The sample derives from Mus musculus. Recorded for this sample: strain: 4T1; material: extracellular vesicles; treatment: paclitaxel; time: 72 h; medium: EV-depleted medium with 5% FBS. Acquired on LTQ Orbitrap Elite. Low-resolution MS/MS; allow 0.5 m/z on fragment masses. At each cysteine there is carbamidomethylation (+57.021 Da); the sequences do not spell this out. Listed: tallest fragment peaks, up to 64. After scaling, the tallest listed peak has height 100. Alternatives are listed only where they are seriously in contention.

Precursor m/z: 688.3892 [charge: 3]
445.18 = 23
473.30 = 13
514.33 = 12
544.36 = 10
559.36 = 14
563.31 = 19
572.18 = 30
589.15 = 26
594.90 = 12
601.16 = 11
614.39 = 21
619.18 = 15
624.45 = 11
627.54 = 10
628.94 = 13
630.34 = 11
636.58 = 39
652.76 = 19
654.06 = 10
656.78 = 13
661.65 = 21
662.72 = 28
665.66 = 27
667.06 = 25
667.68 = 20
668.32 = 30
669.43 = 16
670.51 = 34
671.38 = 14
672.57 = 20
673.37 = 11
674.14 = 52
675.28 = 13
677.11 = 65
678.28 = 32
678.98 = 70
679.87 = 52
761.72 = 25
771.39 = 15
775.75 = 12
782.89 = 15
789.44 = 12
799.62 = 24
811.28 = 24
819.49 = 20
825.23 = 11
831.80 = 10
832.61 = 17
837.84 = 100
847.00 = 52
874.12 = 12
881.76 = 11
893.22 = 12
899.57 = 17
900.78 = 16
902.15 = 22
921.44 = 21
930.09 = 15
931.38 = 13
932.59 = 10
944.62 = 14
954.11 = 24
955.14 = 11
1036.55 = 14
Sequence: unidentified
Precursor neutral mass: 2062.146 Da